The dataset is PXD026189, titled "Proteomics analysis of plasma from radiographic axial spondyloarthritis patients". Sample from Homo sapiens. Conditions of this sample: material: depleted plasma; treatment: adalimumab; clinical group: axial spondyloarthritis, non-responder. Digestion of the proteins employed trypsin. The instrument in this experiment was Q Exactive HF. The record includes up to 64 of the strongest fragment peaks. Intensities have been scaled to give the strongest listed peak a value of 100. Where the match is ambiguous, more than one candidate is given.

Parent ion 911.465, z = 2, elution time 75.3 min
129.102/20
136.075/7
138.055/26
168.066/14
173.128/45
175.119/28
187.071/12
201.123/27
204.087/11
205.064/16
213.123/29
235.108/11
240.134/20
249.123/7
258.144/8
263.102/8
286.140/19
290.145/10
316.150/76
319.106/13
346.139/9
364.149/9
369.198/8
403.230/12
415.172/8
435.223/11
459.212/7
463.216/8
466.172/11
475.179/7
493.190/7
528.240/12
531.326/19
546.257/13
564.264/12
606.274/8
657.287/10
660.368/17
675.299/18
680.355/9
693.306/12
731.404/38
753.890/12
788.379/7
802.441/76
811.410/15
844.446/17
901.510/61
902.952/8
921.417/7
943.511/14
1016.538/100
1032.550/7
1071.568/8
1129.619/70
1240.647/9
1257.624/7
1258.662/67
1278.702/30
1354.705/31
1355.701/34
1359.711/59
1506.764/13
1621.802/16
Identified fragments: y9 1016.538; y7 802.441; b3 316.150; y10 1129.619; y11 1258.662; y8 901.510; y12 1359.711; a2 173.128; y6 731.404; y1 175.119; b2 201.123; EK-H2O internal 240.134; DVA internal 286.140; y4 531.326; b6-H2O 675.299; y5 660.368; y14 1621.802; y14++ 811.410; b5-H2O 546.257; y13 1506.764; y13++ 753.890; b6 693.306; y3 403.230; b5 564.264; a4 435.223; DF-CO internal 235.108; y2 290.145; y12++ 680.355; DFT internal 364.149; DFT-H2O internal 346.139; y11-H2O 1240.647; b4 463.216; DF internal 263.102; EK internal 258.144; p-NH3++ 902.952; b8 921.417; TELD internal 459.212; DFTE internal 493.190; b7-H2O 788.379; FT internal 249.123
Sequence: SLDFTELDVAAEKIDR
Posterior probability: 99%
Modifications: none
Monoisotopic mass: 1820.9156 Da
Backbone bonds with an ion: 14 of 15
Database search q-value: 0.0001
Protein's organism: Homo sapiens
Order taken from the database: S1-L2